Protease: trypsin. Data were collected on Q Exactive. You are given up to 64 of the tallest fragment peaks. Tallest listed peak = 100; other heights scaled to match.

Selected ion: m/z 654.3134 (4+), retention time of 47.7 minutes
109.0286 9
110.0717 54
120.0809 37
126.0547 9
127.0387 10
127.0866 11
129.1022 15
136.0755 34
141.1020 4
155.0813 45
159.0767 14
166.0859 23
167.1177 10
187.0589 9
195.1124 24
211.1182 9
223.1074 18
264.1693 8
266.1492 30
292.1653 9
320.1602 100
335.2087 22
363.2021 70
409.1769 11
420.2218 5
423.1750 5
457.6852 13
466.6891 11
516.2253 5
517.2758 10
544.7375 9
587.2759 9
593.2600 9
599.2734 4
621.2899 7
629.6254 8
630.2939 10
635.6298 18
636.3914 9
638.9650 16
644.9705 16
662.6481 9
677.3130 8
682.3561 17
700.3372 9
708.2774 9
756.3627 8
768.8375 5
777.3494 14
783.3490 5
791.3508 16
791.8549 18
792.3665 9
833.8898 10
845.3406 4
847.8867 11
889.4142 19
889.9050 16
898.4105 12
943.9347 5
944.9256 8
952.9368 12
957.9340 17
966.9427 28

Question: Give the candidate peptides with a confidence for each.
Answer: DAYKDDHSVGIENHITHPPPAPGF
Assignment confidence: very high, 99%

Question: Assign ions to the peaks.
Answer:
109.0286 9 unassigned
110.0717 54 imm(H)
120.0809 37 imm(F)
126.0547 9 unassigned
127.0387 10 unassigned
127.0866 11 PG-CO internal
129.1022 15 unassigned
136.0755 34 imm(Y)
141.1020 4 unassigned
155.0813 45 PG internal
159.0767 14 a2
166.0859 23 y1
167.1177 10 PP-CO internal
187.0589 9 unassigned
195.1124 24 PP internal
211.1182 9 unassigned
223.1074 18 y2
264.1693 8 YK-CO internal
266.1492 30 PPA internal
292.1653 9 YK internal
320.1602 100 y3
335.2087 22 unassigned
363.2021 70 AYK internal
409.1769 11 unassigned
420.2218 5 PPAPG internal
423.1750 5 b7++
457.6852 13 b8-H2O++
466.6891 11 b8++
516.2253 5 b9++
517.2758 10 y10++
544.7375 9 b10++
587.2759 9 unassigned
593.2600 9 b5
599.2734 4 b16+++
621.2899 7 unassigned
629.6254 8 unassigned
630.2939 10 unassigned
635.6298 18 unassigned
636.3914 9 unassigned
638.9650 16 unassigned
644.9705 16 b17+++
662.6481 9 unassigned
677.3130 8 b18+++
682.3561 17 y7
700.3372 9 unassigned
708.2774 9 b6
756.3627 8 unassigned
768.8375 5 unassigned
777.3494 14 unassigned
783.3490 5 unassigned
791.3508 16 b14++
791.8549 18 b14++ 13C
792.3665 9 unassigned
833.8898 10 unassigned
845.3406 4 b7
847.8867 11 b15++
889.4142 19 b16-H2O++
889.9050 16 b16-NH3++
898.4105 12 b16++
943.9347 5 unassigned
944.9256 8 unassigned
952.9368 12 unassigned
957.9340 17 b17-H2O++
966.9427 28 b17++

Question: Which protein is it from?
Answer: GPI anchored protein, putative (AFUA_4G09600, Q4WPK6, Aspergillus fumigatus), residues 183 to 206.

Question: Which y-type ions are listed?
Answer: y1, y2, y3, y7 and y10.